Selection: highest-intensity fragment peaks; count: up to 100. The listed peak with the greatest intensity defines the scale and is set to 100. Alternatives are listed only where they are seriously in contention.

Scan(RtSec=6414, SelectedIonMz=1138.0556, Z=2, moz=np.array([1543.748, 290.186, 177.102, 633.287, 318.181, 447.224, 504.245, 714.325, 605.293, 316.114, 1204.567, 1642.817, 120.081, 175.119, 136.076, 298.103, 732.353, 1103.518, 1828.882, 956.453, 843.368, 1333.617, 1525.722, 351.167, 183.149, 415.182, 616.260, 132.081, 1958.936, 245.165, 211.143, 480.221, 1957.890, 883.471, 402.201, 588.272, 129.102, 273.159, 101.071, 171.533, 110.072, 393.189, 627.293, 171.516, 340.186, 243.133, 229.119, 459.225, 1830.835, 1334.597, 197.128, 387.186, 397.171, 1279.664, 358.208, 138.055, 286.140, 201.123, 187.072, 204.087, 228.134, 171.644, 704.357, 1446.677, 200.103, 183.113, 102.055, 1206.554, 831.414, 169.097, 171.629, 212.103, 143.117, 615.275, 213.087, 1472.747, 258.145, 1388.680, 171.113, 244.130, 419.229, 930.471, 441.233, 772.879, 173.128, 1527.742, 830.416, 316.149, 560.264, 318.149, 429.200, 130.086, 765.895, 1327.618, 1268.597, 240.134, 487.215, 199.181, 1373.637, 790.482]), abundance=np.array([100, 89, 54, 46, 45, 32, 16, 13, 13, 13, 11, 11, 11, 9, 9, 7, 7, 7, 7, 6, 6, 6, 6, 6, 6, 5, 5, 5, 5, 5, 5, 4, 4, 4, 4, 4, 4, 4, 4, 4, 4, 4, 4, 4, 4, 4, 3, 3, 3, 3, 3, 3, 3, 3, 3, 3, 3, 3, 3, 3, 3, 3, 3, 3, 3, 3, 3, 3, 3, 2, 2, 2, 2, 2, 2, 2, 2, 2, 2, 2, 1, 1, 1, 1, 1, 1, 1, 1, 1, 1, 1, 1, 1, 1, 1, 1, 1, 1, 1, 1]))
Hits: {"(+57.02)-FLEGEVPLETFLESFSSMR": "leaning, 75%", "none of these": "doubtful, 25%"}
Observed mass: 2274.097 Da
Assignments: 175.119 -> y1, 393.189 -> y3, 480.221 -> y4, 627.293 -> y5, 714.325 -> y6, 843.368 -> y7, 956.453 -> y8, 1103.518 -> y9, 1204.567 -> y10, 1333.617 -> y11, 1543.748 -> y13, 1642.817 -> y14, 1828.882 -> y16, 318.181 -> b2, 447.224 -> b3, 504.245 -> b4, 633.287 -> b5, 732.353 -> b6, 615.275 -> b5-H2O, 177.102 -> a1, 290.186 -> a2, 419.229 -> a3, 605.293 -> a5, 704.357 -> a6, 183.149 -> int. PL-CO, 187.072 -> int. EG, 197.128 -> int. VP, 201.123 -> int. EV-CO, 211.143 -> int. PL, 229.119 -> int. EV, 243.133 -> int. LE, 286.140 -> int. GEV, 298.103 -> int. EGE-H2O, 316.114 -> int. EGE, 340.186 -> int. PLE, 415.182 -> int. EGEV, 429.200 -> int. LEGE, 441.233 -> int. PLET, 102.055 -> imm. E, 120.081 -> imm. F

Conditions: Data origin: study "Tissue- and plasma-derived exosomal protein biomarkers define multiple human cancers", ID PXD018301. Species listed for the study: Homo sapiens and Mus musculus. Sample details: strain: 4T1 (breast cancer cell line); material: exosomes from cell culture supernatant; extract: sequential ultracentrifugation, tryptic digest. Peptides were produced with trypsin as the protease. Which fragmentation method? HCD.